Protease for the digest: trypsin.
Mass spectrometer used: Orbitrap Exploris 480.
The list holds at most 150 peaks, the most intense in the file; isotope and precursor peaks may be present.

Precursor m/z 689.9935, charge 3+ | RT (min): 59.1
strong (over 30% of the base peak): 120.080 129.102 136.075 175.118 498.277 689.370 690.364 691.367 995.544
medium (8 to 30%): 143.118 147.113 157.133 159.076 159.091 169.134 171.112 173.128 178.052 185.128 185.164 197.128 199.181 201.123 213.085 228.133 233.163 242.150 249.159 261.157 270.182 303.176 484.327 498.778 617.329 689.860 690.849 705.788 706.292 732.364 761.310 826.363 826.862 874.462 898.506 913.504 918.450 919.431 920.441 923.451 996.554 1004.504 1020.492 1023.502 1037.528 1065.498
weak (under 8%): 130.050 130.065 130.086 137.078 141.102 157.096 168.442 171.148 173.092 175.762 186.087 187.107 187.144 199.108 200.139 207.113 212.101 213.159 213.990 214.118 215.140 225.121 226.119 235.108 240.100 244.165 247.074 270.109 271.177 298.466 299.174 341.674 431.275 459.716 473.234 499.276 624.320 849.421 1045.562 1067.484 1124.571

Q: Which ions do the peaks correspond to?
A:
  120.080 Imm-F
  129.102 a2
  175.118 y1
  617.329 y6
  761.310 y14-17(2+)
  826.363 y15(2+)
  270.182 b3
  1065.498 y10
  303.176 y3
  706.292 y13(2+) isotope
  705.788 y13(2+)
  826.862 y15(2+) isotope
  732.364 y7
  157.096 b2
  459.716 y9(2+)
  431.275 y4

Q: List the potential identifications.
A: VGLFLQDDDFGEDGEKGAR, high

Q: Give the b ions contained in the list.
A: b2 and b3.

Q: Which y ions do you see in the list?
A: y1, y3, y4, y6, y7, y9, y10, y13 and y15.